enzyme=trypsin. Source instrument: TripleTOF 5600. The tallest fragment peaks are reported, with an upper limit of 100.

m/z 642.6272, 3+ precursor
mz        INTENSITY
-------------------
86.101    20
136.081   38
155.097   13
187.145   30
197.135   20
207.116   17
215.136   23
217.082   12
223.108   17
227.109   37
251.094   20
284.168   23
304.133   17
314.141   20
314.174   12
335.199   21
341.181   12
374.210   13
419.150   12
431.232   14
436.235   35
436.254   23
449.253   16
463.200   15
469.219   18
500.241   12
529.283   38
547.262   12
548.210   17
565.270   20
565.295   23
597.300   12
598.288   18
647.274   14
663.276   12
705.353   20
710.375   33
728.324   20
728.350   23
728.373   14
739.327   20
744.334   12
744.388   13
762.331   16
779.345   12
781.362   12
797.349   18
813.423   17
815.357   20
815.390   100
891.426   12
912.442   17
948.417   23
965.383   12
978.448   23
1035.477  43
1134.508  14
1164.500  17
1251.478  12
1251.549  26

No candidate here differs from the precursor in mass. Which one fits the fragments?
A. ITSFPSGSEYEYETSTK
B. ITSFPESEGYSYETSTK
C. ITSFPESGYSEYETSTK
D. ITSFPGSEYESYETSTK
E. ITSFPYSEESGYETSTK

Candidate B. Number of matched b and y ions: 5 for A, 11 for B, 6 for C, 5 for D and 4 for E.

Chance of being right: 0.99
Interpreted peaks: y7 (815.390) | y9 (1035.477) | y4 (436.235) | a2 (187.145) | y11 (1251.549) | b3-H2O (284.168) | y6 (728.350) | y8 (978.448) | b2 (215.136) | y5 (565.295) | b9 (948.417) | y3 (335.199) | y13 2+ (739.327) | y10 (1164.500) | b4-H2O (431.232) | b8 (891.426) | y5-H2O (547.262)